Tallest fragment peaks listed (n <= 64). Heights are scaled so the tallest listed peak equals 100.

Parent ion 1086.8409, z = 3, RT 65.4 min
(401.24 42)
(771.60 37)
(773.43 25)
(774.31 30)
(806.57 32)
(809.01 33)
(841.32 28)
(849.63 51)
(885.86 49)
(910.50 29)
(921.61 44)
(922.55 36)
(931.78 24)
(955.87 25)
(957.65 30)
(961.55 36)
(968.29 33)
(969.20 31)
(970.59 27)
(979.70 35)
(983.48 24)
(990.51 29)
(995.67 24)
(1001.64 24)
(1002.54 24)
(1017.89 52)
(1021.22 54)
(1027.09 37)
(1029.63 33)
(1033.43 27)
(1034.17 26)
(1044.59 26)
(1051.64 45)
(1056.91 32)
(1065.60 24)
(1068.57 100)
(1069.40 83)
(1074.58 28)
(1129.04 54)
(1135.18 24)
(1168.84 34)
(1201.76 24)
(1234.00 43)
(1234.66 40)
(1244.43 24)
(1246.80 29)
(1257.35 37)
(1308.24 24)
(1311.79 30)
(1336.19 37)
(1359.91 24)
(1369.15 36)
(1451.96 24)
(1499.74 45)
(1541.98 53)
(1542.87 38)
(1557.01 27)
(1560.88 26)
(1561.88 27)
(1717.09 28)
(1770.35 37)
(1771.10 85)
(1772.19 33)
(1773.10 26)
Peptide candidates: {"EIFEGNTPLSEN[+0.9840]DIGVTEDQFDDAVNFLK via the M+1 peak": "highly likely"}
PTMs: deamidation on N12
Elemental formula: C143H213N33O54
Calculated monoisotopic mass: 3256.4936 Da
Protein match: Uncharacterized protein YjcQ (yjcQ, O31639)
Marked peaks:
y13 2+: 771.60
b7-H2O: 773.43
y7: 806.57
y15 2+: 849.63
y8: 921.61
b9-H2O: 983.48
b9: 1001.64
y18 2+: 1021.22
y9: 1068.57
y9 M+1: 1069.40
y20 2+: 1129.04
y22 2+: 1234.00
y11: 1311.79
b25 2+: 1369.15
b27 2+: 1499.74
y13: 1541.98
y13 M+1: 1542.87
b14: 1560.88
b14 M+1: 1561.88
b16: 1717.09

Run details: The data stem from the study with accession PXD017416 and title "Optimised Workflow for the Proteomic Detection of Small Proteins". The sample originates from Bacillus subtilis subsp. subtilis str. 168. The sample: strain: 168 trp+; material: cells (intracellular proteins); extract: Lys-C digest; method: LTQ Orbitrap Elite, CID. Note that fragmentation was by CID. Fragment tolerance: 0.5 m/z.